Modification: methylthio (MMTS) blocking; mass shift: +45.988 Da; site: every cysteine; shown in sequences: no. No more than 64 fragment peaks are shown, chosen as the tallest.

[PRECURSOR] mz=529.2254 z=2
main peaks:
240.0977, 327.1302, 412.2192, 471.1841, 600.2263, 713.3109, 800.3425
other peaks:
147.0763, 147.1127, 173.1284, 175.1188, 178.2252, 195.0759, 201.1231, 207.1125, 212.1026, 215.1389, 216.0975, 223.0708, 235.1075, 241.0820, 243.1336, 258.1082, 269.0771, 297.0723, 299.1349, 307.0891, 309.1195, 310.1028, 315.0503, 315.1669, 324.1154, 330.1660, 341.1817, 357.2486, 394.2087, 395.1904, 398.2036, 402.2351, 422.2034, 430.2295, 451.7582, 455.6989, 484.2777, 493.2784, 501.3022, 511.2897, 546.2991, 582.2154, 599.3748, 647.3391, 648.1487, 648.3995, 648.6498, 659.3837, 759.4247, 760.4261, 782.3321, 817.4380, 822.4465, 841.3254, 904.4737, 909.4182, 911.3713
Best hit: EQSLEFCR
Match probability: 99%
Modified residues: only the fixed ones; Chemical formula: C43H68N12O15S2; Precursor error: -0.6 ppm; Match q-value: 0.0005; Organism: Mus musculus; Precursor neutral mass: 1056.436 Da; Residues whose order the peaks leave open: E1-Q2
Peak identities: y1 at 175.1188; y2 at 324.1154; y3 at 471.1841; y4 at 600.2263; y5 at 713.3109; y6 at 800.3425; b2 at 258.1082; y2-NH3 at 307.0891; y4-H2O at 582.2154; y6-H2O at 782.3321; y7-NH3 at 911.3713; y7-H2O^2 at 455.6989; b2-H2O at 240.0977; b2-NH3 at 241.0820; b3-H2O at 327.1302; int(SL-CO) at 173.1284; int(SL) at 201.1231; int(LE-CO) at 215.1389; int(QS) at 216.0975; int(LE) at 243.1336; int(FC-CO) at 269.0771; int(FC) at 297.0723; int(SLE) at 330.1660

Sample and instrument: The biological material was derived from Mus musculus. The study asks how Fgf/Erk signalling inhibition in mouse trophoblast stem cells turns the repressor Erf into a partner of the NCoR1/2 co-repressor complex to drive differentiation. Flag-tagged Erf or Tbl1x was pulled down from nuclear extracts of PD0325901-treated cells and interactors were identified by mass spectrometry. These two runs are Tbl1x-3xFlag pull-downs after PD treatment. Sample details: strain: TSGFP trophoblast stem cell line; material: trophoblast stem cells; genotype: Tbl1x-3xFlag overexpression; treatment: PD0325901; dose: 3 µM; extract: anti-FLAG co-immunoprecipitation of nuclear extract, on-bead digest; method: Orbitrap Fusion Lumos. Peptides were generated by digestion with trypsin. Frag. method: HCD.